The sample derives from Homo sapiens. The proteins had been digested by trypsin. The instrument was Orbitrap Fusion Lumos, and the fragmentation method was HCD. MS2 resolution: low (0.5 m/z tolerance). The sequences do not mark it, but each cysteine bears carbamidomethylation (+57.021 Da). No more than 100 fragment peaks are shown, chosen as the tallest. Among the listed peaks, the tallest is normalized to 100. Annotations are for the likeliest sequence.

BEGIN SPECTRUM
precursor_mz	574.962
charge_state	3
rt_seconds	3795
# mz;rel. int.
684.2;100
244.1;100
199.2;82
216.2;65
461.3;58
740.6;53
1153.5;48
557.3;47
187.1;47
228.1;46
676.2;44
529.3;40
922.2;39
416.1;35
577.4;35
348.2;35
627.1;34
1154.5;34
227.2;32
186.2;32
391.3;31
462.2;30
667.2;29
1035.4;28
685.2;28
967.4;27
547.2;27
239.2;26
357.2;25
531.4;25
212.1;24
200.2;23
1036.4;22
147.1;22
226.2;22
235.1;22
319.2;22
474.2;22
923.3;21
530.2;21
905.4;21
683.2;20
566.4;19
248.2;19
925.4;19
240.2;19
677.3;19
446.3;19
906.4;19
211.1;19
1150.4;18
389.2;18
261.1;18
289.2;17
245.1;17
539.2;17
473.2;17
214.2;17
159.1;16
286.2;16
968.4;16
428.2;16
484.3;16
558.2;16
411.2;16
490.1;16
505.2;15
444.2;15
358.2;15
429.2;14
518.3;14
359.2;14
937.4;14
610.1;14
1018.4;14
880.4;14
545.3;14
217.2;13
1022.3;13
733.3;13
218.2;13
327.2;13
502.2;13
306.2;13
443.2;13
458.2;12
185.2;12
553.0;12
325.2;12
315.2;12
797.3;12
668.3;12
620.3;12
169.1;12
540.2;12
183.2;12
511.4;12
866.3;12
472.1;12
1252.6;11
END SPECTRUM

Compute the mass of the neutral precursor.
That works out to 1721.864 Da: (m/z − 1.00728) × 3.

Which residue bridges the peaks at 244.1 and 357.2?
That is a gap of 113.1, so it matches leucine or isoleucine (L/I) (residue mass 113.1).

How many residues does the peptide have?
15 residues in total.

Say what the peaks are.
147.1: y1, 159.1: immonium W, 216.2: a2, 244.1: b2, 248.2: y2, 357.2: b3, 484.3: y8^2, 505.2: y4, 577.4: y10^2, 620.3: y5, 627.1: y11^2 or b6, 684.2: y12^2, 733.3: y6, 740.6: y13^2, 880.4: y7, 967.4: y8, 968.4: y8 iso1, 1153.5: y10, 1154.5: y10 iso1, 1252.6: y11

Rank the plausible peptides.
GWLNVGESFLDKETK
Match confidence: 99%

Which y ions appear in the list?
y1, y2, y4, y5, y6, y7, y8, y10, y11, y12 and y13.

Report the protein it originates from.
Isoform 6 of Titin (TTN, Q8WZ42-6), residues 3685 to 3699.

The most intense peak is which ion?
The peak at m/z 684.2 is assigned to y12^2, which represents the last 12 residues (NVGESFLDKETK), charge 2+.